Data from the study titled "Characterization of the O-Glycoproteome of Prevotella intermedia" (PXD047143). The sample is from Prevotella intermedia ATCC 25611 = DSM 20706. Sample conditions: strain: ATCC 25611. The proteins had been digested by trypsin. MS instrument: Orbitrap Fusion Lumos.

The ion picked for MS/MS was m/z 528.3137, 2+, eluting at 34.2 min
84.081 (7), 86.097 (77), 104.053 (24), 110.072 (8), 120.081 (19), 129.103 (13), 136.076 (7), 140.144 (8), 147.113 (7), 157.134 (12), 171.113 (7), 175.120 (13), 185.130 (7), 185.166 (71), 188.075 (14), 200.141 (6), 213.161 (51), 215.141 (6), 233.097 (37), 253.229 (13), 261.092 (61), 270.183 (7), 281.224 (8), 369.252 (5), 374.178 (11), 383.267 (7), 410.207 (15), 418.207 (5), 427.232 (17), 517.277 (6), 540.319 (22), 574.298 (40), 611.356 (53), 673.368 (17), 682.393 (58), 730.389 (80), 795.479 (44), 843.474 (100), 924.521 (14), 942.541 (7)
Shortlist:
* IVIGVGVNER [near certain]
Mods: none
Chemical formula: C46H82N14O14
Calculated monoisotopic mass: 1054.6135 Da
Precursor mass error: -0.6 ppm
Share of listed intensity explained: 50%
Protein: Phosphopantetheine adenylyltransferase (coaD, A0AAD1BGD0)
Location: 56-65
Precursor neutral mass: 1054.613 Da
Order not shown by the fragments: N8-E9
Fragment annotation:
Imm-L/I 86.097
int(IG) 171.113
y1 175.120
a2 185.166
b2 213.161
int(VIG) 270.183
int(VIGV) 369.252
b4 383.267
y3 418.207
y4 517.277
y5 574.298
y6 673.368
y7 730.389
y8 843.474
y9 942.541